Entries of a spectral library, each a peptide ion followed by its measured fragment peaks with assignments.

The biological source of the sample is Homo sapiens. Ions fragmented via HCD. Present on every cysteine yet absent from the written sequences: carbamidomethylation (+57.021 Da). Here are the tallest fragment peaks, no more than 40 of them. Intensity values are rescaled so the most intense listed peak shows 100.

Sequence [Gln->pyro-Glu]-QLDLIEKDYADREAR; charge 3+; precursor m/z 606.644
120.081 6
129.102 15
136.076 18 imm(Y)
147.113 5
175.119 16 y1
183.149 4
192.102 5
197.128 22 a2
199.180 7
201.123 11 internal LD-CO
215.139 4
225.123 11 b2
229.118 5 internal LD
237.123 4
240.134 7
246.156 26 y2
266.153 12 y4^2
340.150 22 b3
375.199 5 y3
425.239 17 a4
440.717 60 y7^2
453.234 14 b4
455.896 6
493.591 5 y12^3
498.230 17 y8^2
531.299 10 y4
531.933 4 y13^3
553.765 6 y9-NH3^2
562.278 43 y9^2
577.317 6
617.794 18 y10-H2O^2
626.799 100 y10^2
629.299 4 y5-NH3
683.341 72 y11^2
700.337 5 y6-NH3
739.883 13 y12^2
797.397 12 y13^2
936.423 5
978.427 7 y8-NH3
1007.440 4
Confidence: confident

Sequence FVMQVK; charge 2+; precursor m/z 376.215
110.073 7
120.083 100 imm(F)
129.104 14 y1-H2O
130.088 4 y1-NH3
146.062 2
147.115 8 y1
149.076 2
170.120 17
172.136 2
175.121 8
188.130 2
196.968 2
213.995 3
219.152 45 a2
232.006 4
233.168 4
243.082 2
246.185 15 y2
247.149 6 b2
256.007 8
260.110 22 internal MQ
261.163 3
273.034 2
274.017 7
284.013 59
288.206 2
305.186 2
313.029 19
352.954 4
356.234 4 y3-H2O
357.219 4 y3-NH3
359.179 13 internal VMQ
360.067 2
374.245 4 y3
425.267 4
505.287 50 y4
507.286 5
562.332 2
604.357 19 y5
638.364 2
Confidence: confident

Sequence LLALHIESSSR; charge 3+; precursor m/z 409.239
110.066 2
110.072 35 imm(H)
138.067 2
157.135 18 internal LA-CO
166.062 2
175.120 6 y1
178.135 2
182.082 3
185.131 11 internal LA
199.182 58 a2
199.200 2
223.157 19 internal LH-CO
227.177 12 b2
234.126 3
251.152 24 internal LH
277.168 2
304.180 9
322.190 32 internal ALH
325.006 18
357.935 3
364.235 2 internal LHI
406.382 5
407.280 10
435.274 15 internal LALH
436.221 23 y4
437.216 2
464.752 15 y8^2
482.750 7
491.260 2 y9-H2O^2
500.268 57 y9^2
547.249 2 y5-H2O
548.360 3 b5
556.810 38 y10^2
564.318 3
565.261 66 y5
631.365 3
678.346 100 y6
815.405 38 y7
928.489 2 y8
1057.093 2
Confidence: confident

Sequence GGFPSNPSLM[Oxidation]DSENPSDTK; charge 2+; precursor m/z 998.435
120.081 10 imm(F)
121.909 5
126.055 5
147.113 6 y1
185.095 6 internal PS
204.089 8
248.161 17 y2
281.126 13 internal PSN-H2O
295.774 9
299.137 45 internal PSN
396.023 9
470.314 9
515.231 9
525.207 25
547.275 37 y5
661.323 13 y6
718.820 35 y13^2
776.343 12
811.932 12
867.881 62 y16^2
992.431 14 y9
1139.473 29 y10
1155.796 12
1252.538 12 y11
1372.628 33 y13-CH4SO
1436.619 100 y13
Confidence: confident